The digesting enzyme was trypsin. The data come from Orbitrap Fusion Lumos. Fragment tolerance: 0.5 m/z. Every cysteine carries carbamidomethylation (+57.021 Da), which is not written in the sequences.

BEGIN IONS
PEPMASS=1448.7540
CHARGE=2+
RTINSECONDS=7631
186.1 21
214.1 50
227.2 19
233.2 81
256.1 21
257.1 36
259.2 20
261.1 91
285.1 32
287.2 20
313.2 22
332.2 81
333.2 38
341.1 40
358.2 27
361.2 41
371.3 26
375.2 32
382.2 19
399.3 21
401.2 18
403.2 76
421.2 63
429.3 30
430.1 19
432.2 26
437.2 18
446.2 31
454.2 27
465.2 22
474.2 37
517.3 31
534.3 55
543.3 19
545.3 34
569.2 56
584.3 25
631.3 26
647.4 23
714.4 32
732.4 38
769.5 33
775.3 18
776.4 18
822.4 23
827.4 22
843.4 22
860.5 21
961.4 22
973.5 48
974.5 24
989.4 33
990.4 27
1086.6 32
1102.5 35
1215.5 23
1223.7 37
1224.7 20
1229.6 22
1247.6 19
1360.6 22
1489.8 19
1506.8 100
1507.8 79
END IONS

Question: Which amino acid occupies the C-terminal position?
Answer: Lysine, written K.

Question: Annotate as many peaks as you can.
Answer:
517.3 → y4
732.4 → y7
860.5 → y8
973.5 → y9
1086.6 → y10
1223.7 → y11
1506.8 → y13
989.4 → y17++
261.1 → b2
332.2 → b3
403.2 → b4
474.2 → b5
545.3 → b6
822.4 → b8
371.3 → y3-H2O
714.4 → y7-H2O
843.4 → y8-NH3
1489.8 → y13-NH3
233.2 → a2
631.3 → y6 or a7
1247.6 → a12 or y22++
974.5 → y9 isotope
1224.7 → y11 isotope
1507.8 → y13 isotope

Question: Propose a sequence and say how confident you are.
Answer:
1. FIAAAANYPENIDPWHILQTGGKEIK - almost certain, 99%

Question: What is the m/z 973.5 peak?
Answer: The ion at m/z 973.5 is y9, corresponding to the last 9 residues (LQTGGKEIK), charge 1+.